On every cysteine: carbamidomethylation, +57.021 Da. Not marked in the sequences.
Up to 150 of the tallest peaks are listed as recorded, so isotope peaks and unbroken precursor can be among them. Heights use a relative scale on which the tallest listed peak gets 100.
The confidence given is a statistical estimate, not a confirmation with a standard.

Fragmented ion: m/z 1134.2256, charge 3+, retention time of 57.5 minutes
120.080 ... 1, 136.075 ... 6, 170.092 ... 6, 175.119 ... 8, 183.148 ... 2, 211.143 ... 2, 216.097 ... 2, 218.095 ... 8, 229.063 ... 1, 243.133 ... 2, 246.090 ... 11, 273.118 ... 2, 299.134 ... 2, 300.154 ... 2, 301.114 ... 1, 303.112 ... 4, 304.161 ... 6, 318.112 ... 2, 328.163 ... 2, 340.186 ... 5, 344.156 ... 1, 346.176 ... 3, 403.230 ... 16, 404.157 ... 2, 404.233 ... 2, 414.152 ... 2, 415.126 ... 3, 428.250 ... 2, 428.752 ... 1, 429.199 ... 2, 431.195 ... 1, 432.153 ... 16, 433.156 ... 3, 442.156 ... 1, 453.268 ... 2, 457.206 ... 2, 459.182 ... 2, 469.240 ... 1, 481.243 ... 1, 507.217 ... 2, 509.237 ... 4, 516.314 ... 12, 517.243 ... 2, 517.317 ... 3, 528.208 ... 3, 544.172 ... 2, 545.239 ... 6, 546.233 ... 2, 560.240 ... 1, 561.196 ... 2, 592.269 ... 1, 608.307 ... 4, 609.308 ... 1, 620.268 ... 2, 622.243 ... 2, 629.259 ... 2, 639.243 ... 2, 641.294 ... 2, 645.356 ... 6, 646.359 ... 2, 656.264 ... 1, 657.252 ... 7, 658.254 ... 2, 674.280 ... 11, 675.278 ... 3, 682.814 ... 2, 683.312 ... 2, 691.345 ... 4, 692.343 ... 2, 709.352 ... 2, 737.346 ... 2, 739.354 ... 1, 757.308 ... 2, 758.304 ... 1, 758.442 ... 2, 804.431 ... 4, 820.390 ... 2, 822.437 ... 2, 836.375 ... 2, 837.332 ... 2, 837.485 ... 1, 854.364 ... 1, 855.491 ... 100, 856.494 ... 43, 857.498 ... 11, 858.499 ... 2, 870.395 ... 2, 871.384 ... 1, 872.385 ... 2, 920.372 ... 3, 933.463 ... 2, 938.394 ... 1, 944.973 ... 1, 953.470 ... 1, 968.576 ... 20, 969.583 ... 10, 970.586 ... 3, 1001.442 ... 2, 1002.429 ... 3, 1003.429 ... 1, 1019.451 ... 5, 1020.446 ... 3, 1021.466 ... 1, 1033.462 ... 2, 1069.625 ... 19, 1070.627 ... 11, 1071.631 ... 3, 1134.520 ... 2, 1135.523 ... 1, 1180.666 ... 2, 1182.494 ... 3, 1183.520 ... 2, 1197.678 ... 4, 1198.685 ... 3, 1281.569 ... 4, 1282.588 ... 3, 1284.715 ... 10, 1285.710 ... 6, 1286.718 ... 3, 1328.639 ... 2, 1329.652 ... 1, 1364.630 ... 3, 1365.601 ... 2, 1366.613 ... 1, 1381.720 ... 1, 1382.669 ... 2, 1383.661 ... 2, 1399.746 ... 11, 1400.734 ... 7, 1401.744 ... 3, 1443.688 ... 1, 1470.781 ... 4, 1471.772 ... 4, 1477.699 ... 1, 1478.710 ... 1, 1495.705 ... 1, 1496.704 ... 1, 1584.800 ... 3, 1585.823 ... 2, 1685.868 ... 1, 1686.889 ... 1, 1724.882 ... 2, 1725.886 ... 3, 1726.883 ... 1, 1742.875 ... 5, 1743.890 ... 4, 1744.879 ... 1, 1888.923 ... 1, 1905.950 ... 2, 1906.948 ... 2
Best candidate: NMGEIEPTFYVTLYGTNADSQTLPLEIVER - confident, 99%
Modified residues: none
Theoretical neutral mass: 3399.6544 Da
Bond coverage: 24 of 29
Protein: Endothelial lipase (LIPG, Q9Y5X9)
Protein positions: 360-389
Protein's organism: Homo sapiens
Ions assigned:
120.080	Imm-F
136.075	Imm-Y
175.119	y1
183.148	int LP-CO
211.143	int LP
216.097	int TN
218.095	a2
229.063	b2-NH3
243.133	int EI
246.090	b2
273.118	int GTN
300.154	int GEI
301.114	int NAD
303.112	b3
304.161	y2
318.112	int MGE
328.163	int PTF-H2O
340.186	int IEP
344.156	int GTNA
346.176	int PTF
403.230	y3
404.157	a4
404.233	y3 M+1
415.126	b4-NH3
428.250	y7^2
428.752	y7^2 M+1
429.199	int GEIE
431.195	int MGEI
432.153	b4
433.156	b4 M+1
453.268	int LPLE
509.237	int PTFY
516.314	y4
517.243	a5
517.317	y4 M+1
528.208	b5-NH3
545.239	b5
608.307	int PTFYV
609.308	int PTFYV M+1
645.356	y5
646.359	y5 M+1
656.264	b6-H2O
657.252	b6-NH3
658.254	b6-NH3 M+1
674.280	b6
675.278	b6 M+1
709.352	int PTFYVT
758.442	y6
837.485	y7-H2O
854.364	b8-H2O
855.491	y7
856.494	y7 M+1
857.498	y7 M+2
858.499	y7 M+3
872.385	b8
944.973	y17-NH3^2
953.470	y17^2
968.576	y8
969.583	y8 M+1
970.586	y8 M+2
1001.442	b9-H2O
1002.429	b9-NH3
1003.429	b9-NH3 M+1
1019.451	b9
1020.446	b9 M+1
1069.625	y9
1070.627	y9 M+1
1071.631	y9 M+2
1180.666	y10-NH3
1197.678	y10
1198.685	y10 M+1
1281.569	b11
1284.715	y11
1285.710	y11 M+1
1286.718	y11 M+2
1364.630	b12-H2O
1365.601	b12-NH3
1366.613	b12-NH3 M+1
1381.720	y12-H2O
1399.746	y12
1470.781	y13
1471.772	y13 M+1
1477.699	b13-H2O
1478.710	b13-H2O M+1
1495.705	b13
1496.704	b13 M+1
1685.868	y15
1724.882	y16-H2O
1725.886	y16-H2O M+1
1726.883	y16-H2O M+2
1742.875	y16
1743.890	y16 M+1
1744.879	y16 M+2
1888.923	y17-NH3
1905.950	y17
1906.948	y17 M+1

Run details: The analysed material came from Homo sapiens. Digestion was done with trypsin. These are HCD spectra.